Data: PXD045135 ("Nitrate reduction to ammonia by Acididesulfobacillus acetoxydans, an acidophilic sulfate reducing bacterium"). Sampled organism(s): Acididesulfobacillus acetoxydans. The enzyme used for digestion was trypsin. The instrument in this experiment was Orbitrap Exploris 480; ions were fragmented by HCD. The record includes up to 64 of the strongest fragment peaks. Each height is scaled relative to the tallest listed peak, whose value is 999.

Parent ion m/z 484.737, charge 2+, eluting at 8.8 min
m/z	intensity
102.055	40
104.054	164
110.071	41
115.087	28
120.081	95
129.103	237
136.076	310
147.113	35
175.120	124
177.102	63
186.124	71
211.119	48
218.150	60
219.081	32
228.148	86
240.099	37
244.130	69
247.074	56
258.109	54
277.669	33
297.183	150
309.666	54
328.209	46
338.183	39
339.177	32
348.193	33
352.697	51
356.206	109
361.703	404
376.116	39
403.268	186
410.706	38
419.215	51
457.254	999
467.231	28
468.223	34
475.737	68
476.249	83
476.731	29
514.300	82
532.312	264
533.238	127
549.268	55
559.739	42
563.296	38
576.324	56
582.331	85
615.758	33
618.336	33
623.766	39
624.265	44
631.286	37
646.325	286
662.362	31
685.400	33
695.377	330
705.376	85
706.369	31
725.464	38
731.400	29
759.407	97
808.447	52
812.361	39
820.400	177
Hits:
1) MDEVRYR | almost certain, 98%
Calculated monoisotopic mass: 967.4546 Da
Share of listed intensity explained: 30%
Bonds covered: 5 of 6
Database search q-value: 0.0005
Source protein: Uridylate kinase (pyrH, A0A8S0VY35)
Residues: 1-7
Organism: Acididesulfobacillus acetoxydans
Neutral mass: 967.459 Da
Residues whose order the peaks leave open: V4-R5
Fragment matches:
102.055	40	imm(E)
104.054	164	imm(M)
110.071	41	?
115.087	28	?
120.081	95	?
129.103	237	?
136.076	310	imm(Y)
147.113	35	?
175.120	124	y1
177.102	63	?
186.124	71	?
211.119	48	?
218.150	60	?
219.081	32	a2
228.148	86	?
240.099	37	?
244.130	69	?
247.074	56	b2
258.109	54	?
277.669	33	?
297.183	150	y4 2+
309.666	54	?
328.209	46	?
338.183	39	y2
339.177	32	?
348.193	33	?
352.697	51	y5-H2O 2+
356.206	109	?
361.703	404	y5 2+
376.116	39	b3
403.268	186	?
410.706	38	y6-NH3 2+
419.215	51	y6 2+
457.254	999	?
467.231	28	?
468.223	34	?
475.737	68	prec-H2O 2+
476.249	83	?
476.731	29	?
514.300	82	?
532.312	264	?
533.238	127	?
549.268	55	?
559.739	42	?
563.296	38	?
576.324	56	y4-NH3
582.331	85	?
615.758	33	?
618.336	33	?
623.766	39	?
624.265	44	?
631.286	37	b5
646.325	286	?
662.362	31	?
685.400	33	?
695.377	330	?
705.376	85	y5-NH3
706.369	31	?
725.464	38	?
731.400	29	?
759.407	97	?
808.447	52	?
812.361	39	?
820.400	177	y6-NH3
Probable co-eluting peptide: M[Oxidation]EKGALLYEGKAK/3 at m/z 485.27, with 147.113 is y1, 218.150 is y2, 403.268 is y4, 532.312 is y5, 533.238 is b5, 646.325 is b6, 695.377 is y6, 759.407 is b7